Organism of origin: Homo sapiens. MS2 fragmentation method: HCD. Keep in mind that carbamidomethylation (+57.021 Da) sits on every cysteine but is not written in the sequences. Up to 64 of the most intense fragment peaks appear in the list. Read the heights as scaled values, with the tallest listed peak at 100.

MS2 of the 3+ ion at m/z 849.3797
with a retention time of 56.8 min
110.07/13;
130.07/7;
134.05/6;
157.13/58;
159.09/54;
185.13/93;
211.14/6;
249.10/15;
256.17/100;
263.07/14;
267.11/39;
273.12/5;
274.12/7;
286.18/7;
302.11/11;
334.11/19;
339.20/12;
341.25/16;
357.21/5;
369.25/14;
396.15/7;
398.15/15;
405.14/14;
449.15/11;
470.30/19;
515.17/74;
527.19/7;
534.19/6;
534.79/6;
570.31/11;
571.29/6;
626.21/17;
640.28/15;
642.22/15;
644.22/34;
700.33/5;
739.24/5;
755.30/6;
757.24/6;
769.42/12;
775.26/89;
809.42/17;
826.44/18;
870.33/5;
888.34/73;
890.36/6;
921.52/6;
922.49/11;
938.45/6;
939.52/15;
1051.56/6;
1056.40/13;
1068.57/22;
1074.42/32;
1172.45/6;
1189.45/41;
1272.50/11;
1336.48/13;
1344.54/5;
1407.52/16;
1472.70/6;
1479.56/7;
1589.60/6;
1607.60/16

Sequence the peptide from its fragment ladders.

The precursor is at m/z 849.3797, its charge is 3+, and its neutral mass is 2545.117 Da.

Start at 19.018 (water plus a proton) and follow the y series from the C-terminus:
y1 134.05: +115.03 = D
y? 515.17: +381.12 = a gap, left open
y? 644.22: +129.05 = E
y? 775.26: +131.04 = M
y? 888.34: +113.08 = L/I
y? 1074.42: +186.08 = W
y? 1189.45: +115.03 = D
y? 1336.48: +147.03 = M(+15.99)
y? 1407.52: +71.04 = A
y? 1607.60: +200.08 = perhaps A + E (order unknown)
From: last y ion; to: whole peptide (MH+); difference: 938.52 = a gap, left open

b ladder as read from the N-terminus, with a proton (1.007) as the base:
b2 185.13: +184.12 = perhaps A + L/I (order unknown)
b3 256.17: +71.04 = A
b4 369.25: +113.08 = L/I
b5 470.30: +101.05 = T
b? 769.42: +299.12 = a gap, left open
b? 826.44: +57.02 = G
b? 939.52: +113.08 = L/I
b? 1068.57: +129.05 = E
b? 1472.70: +404.13 = a gap, left open

Between the cleavages of b 1068.57 and y 1407.52, by the precursor mass: 71.04 = A

That gives <184.12>ALT<299.12>GLEAAM(ox)DWLME<381.12>D; these steps do not settle the rest. Any L could be I.

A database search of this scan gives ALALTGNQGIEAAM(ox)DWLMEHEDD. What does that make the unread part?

AL accounts for the 184.12 gap (calc. 184.121).
GNQ accounts for the 299.12 gap (calc. 299.123).
HED accounts for the 381.12 gap (calc. 381.128).
Whole peptide: calculated 2545.110 Da, measured 2545.117.

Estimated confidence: 0.99
What each peak is: 110.07 [Imm-H] | 134.05 [y1] | 157.13 [a2] | 159.09 [Imm-W] | 185.13 [b2] | 249.10 [EH-18 internal] | 256.17 [b3] | 263.07 [M(ox)D internal] | 267.11 [EH internal] | 273.12 [TGN internal] | 274.12 [DW-28 internal] | 286.18 [ALT internal] | 302.11 [DW internal] | 334.11 [AM(ox)D internal] | 341.25 [a4] | 369.25 [b4] | 396.15 [EHE internal] | 398.15 [MEH internal] | 405.14 [AAM(ox)D internal] | 449.15 [M(ox)DW internal] | 470.30 [b5] | 515.17 [y4] | 527.19 [MEHE internal] | 626.21 [y5-18] | 644.22 [y5] | 757.24 [y6-18] | 769.42 [b8] | 775.26 [y6] | 809.42 [b9-17] | 826.44 [b9] | 870.33 [y7-18] | 888.34 [y7] | 921.52 [b10-18] | 922.49 [b10-17] | 939.52 [b10] | 1051.56 [b11-17] | 1056.40 [y8-18] | 1068.57 [b11] | 1074.42 [y8] | 1189.45 [y9] | 1336.48 [y10] | 1407.52 [y11] | 1472.70 [b15] | 1589.60 [y13-18] | 1607.60 [y13]